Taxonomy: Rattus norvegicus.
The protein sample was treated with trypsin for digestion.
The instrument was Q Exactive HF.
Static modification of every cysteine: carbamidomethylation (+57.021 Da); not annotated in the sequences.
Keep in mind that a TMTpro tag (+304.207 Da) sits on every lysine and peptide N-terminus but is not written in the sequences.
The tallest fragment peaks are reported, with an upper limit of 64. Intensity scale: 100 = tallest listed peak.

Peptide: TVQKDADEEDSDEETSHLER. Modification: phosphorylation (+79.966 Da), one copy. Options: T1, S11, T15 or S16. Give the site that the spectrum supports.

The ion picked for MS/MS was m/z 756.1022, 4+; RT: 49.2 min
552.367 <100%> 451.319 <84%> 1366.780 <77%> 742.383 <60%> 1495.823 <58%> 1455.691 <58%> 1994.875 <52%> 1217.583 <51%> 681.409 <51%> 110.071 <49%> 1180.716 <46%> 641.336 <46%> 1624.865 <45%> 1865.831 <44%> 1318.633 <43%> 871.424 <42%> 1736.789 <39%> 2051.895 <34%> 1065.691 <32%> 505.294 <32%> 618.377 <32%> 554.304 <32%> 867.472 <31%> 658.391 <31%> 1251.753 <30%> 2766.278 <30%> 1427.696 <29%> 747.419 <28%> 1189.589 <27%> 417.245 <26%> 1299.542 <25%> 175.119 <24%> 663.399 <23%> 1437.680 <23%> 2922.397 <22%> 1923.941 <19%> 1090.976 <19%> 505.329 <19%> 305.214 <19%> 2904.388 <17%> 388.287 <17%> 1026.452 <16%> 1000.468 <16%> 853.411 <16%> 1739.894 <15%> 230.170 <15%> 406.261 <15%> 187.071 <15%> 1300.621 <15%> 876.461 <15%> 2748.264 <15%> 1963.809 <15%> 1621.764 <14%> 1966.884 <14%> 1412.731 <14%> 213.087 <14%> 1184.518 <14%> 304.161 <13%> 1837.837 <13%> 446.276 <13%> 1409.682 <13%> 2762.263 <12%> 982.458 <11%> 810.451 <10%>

The ion evidence from y6 at 742.383, y7 at 871.424 and y8 at 1000.468 matches a modified S11 and not a modification on T15. Supporting ion data: y5 at 641.336, y6 at 742.383 and y7 at 871.424. Fit: S11, not S16. It is S11, and not T1, that fits b5 at 1180.716, b7 at 1366.780 and b8 at 1495.823. The modification lies on S11, hence TVQKDADEEDS(+79.97)DEETSHLER.

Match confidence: 99%
Fragment annotation:
1366.780 → b7
742.383 → y6
1495.823 → b8
110.071 → immonium H
1180.716 → b5
641.336 → y5
1624.865 → b9
871.424 → y7
1065.691 → b4
554.304 → y4
1251.753 → b6
417.245 → y3
1299.542 → y11-H3PO4
175.119 → y1
1923.941 → b12-H3PO4
505.329 → b2
305.214 → tag ion
1000.468 → y8
853.411 → y7-H2O
1739.894 → b10
406.261 → b1
1184.518 → y10-H3PO4
304.161 → y2
982.458 → y8-H2O